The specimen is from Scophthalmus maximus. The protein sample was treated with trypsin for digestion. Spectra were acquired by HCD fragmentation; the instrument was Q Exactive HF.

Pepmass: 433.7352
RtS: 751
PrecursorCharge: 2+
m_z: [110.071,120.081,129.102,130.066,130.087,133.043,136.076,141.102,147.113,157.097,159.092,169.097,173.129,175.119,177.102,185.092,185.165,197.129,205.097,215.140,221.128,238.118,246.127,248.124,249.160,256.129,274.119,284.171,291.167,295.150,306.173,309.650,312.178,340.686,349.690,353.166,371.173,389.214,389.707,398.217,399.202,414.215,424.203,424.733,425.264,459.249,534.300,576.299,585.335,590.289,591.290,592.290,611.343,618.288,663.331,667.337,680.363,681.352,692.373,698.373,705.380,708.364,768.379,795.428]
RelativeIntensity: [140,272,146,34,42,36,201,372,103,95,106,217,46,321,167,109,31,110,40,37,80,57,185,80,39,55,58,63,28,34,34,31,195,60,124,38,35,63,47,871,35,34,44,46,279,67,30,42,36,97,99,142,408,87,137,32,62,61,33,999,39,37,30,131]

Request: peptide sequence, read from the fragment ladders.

The precursor, m/z 433.7352 with charge state 2+, has neutral mass 865.456 Da.

y ladder from the C-terminus, baseline water + proton = 19.018:
y1 175.119: +156.101 = R
y2 312.178: +137.059 = H
y3 425.264: +113.086 = L/I
y4 611.343: +186.079 = W
y5 698.373: +87.030 = S
y6 795.428: +97.055 = P
Intact peptide (MH+) less the final y ion: 71.04 = A

b-ion series, N-terminus onward, starting at 1.007 (a proton):
b2 169.097: +168.090 = maybe A + P; order not shown
b3 256.129: +87.032 = S

Calculated mass 865.456 Da; matched peptide APSWLHR. The mass differences alone cannot distinguish L from I.

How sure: high
Assigned peaks:
110.07 → immonium H
141.10 → a2
157.10 → int PS-28
159.09 → immonium W
169.10 → b2
175.12 → y1
185.09 → int PS
238.12 → b3-18
256.13 → b3
274.12 → int SW
295.15 → y2-17
306.17 → y4^2+
312.18 → y2
340.69 → y5-18^2+
349.69 → y5^2+
371.17 → int PSW
389.21 → y6-18^2+
389.71 → y6-17^2+
398.22 → y6^2+
424.20 → b4-18
424.73 → precursor-18^2+
425.26 → y3
611.34 → y4
680.36 → y5-18
681.35 → y5-17
698.37 → y5
795.43 → y6